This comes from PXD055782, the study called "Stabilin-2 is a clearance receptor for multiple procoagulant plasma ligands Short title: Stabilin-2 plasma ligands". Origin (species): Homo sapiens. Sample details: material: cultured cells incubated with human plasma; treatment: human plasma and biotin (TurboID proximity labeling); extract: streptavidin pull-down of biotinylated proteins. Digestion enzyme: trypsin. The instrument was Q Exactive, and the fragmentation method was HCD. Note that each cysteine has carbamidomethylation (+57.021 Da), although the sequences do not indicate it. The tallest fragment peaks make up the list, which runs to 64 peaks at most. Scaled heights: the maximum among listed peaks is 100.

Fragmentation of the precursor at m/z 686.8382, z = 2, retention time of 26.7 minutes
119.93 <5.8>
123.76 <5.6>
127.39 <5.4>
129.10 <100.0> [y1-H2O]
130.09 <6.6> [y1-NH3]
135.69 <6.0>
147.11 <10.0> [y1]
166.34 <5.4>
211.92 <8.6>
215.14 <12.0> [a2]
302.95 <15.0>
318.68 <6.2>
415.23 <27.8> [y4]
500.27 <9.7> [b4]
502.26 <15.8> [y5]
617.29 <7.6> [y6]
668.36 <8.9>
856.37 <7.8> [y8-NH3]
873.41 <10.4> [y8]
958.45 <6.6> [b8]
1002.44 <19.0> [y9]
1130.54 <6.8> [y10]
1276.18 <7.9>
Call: ELKEQQDSPGNK, almost certain
Modifications: none | Calculated mass: 1371.6630 Da | Bonds covered: 7 of 11 | Organism: Homo sapiens